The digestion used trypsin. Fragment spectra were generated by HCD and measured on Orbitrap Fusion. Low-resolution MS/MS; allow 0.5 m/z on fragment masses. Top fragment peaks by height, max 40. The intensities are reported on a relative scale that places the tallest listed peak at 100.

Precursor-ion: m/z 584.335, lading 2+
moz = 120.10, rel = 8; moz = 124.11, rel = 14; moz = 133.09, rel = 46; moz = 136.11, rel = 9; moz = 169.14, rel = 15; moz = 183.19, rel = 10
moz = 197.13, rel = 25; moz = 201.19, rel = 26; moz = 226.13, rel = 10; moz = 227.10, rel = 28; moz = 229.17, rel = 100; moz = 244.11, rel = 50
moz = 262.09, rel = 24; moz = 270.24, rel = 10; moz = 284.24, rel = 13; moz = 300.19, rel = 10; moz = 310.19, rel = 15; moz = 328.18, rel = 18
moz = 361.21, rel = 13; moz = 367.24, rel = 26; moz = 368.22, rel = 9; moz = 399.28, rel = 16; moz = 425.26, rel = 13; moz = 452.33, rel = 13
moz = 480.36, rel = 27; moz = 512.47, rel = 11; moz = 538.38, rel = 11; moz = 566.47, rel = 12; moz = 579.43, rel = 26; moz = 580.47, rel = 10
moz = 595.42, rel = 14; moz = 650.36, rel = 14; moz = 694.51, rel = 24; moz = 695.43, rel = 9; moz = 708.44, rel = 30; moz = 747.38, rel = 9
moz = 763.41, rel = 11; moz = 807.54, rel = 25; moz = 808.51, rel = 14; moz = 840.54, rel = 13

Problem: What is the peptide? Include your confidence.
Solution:
  VEVPVLGIVEN	0.99

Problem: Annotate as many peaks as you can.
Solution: [(133.09, "y_1"), (262.09, "y_2"), (361.21, "y_3"), (840.54, "y_8"), (229.17, "b_2"), (328.18, "b_3"), (425.26, "b_4"), (694.51, "b_7"), (807.54, "b_8"), (244.11, "y_2-H2O"), (310.19, "b_3-H2O"), (201.19, "a_2"), (300.19, "a_3"), (695.43, "b_7 isotope"), (808.51, "b_8 isotope")]

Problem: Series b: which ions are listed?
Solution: b2, b3, b4, b7 and b8.

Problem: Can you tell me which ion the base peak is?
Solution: Identity of m/z 229.17: b_2 - the first 2 residues (VE), charge 1+.

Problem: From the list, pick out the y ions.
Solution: y1, y2, y3 and y8.